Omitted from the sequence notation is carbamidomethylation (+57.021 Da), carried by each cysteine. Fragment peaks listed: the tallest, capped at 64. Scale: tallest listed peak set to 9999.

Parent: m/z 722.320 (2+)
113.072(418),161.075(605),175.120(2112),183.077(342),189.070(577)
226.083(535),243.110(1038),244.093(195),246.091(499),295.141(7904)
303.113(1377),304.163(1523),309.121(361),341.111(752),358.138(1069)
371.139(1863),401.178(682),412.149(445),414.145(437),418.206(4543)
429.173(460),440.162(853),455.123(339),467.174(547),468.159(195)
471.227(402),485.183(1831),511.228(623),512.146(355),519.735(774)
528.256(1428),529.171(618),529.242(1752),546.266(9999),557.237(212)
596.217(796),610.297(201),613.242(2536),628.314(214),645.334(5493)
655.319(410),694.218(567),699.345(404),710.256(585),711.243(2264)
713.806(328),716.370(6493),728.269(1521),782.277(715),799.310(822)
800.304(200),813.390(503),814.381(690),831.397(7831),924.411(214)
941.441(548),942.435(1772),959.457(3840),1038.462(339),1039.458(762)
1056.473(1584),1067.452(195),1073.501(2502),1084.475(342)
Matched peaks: 161.075 is internal GM-CO, 175.120 is y1, 183.077 is b2, 189.070 is internal GM, 243.110 is internal NQ, 244.093 is internal QD, 246.091 is internal MN, 303.113 is internal GMN, 304.163 is y2, 358.138 is internal NQD, 371.139 is b4, 401.178 is y3-NH3, 418.206 is y3, 429.173 is internal NQDA, 467.174 is b5-H2O, 468.159 is b5-NH3, 471.227 is y8-H2O²⁺, 485.183 is b5, 528.256 is y4-H2O, 529.242 is y4-NH3, 546.266 is y4, 596.217 is b6-NH3, 613.242 is b6, 628.314 is y5-NH3, 645.334 is y5, 699.345 is y6-NH3, 710.256 is b7-H2O, 711.243 is b7-NH3, 713.806 is prec-NH3²⁺, 716.370 is y6, 728.269 is b7, 782.277 is b8-NH3, 799.310 is b8, 813.390 is y7-H2O, 831.397 is y7, 941.441 is y8-H2O, 942.435 is y8-NH3, 959.457 is y8, 1056.473 is y9-NH3, 1073.501 is y9
Ranked matches: {"(-17.03)-QAGMNQDAVQNER": "99%"}
Molecular formula: C56H90N20O23S; Explained intensity: 80%; Bonds covered: 10 of 12; Stretches of unproven order: Q1-A2, G3-M4

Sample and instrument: Sample source (organism): Homo sapiens. Fragmentation mode: HCD.